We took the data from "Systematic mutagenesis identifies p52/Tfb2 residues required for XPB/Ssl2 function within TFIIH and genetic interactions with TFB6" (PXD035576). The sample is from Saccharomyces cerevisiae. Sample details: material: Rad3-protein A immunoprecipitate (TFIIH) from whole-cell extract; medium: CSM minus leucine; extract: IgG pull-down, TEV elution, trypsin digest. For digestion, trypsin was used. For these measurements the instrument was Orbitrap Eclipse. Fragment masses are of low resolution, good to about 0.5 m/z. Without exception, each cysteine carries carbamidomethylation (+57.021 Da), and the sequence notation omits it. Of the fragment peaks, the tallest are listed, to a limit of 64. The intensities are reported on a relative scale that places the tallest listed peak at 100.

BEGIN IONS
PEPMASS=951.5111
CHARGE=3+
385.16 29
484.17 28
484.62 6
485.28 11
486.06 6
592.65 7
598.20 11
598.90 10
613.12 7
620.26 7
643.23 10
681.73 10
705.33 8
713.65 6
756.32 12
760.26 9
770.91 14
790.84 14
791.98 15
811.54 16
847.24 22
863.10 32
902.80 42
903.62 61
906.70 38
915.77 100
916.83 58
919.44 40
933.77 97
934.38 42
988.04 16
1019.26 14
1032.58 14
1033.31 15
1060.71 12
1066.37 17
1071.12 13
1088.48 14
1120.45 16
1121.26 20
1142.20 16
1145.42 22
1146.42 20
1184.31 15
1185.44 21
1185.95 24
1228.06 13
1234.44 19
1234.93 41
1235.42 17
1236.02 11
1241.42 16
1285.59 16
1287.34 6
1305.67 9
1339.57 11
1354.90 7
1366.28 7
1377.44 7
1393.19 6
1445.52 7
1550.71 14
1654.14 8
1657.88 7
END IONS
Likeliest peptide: ISTDAMSLVNIGQDLVNNLQLEVPIR, probability 90%
PTMs: none; Formula: C123H210N34O41S; Monoisotopic mass: 2851.5113 Da; Precursor error: +0.0 ppm; Explained intensity: 23%; Protein: Killer toxin-resistance protein 5 (KRE5, P22023); Protein positions: 1282-1307; Measured neutral mass: 2851.511 Da; Stretches of unproven order: I1-N10, G12-D14, L15-V16, L19-L21, P24-I25
Matched peaks:
b18-H2O(2+)	934.38
b23(2+)	1234.93
y3	385.16
y4	484.17
b11	1145.42
b12-NH3 or b22(2+)	1185.44
b11 M+1	1146.42
b21(2+)	1120.45
b10	1032.58
b15-H2O(2+)	770.91
b25(2+)	1339.57
y10(2+)	598.20
b16	1657.88
y5	613.12
b14	1445.52
y8(2+)	484.62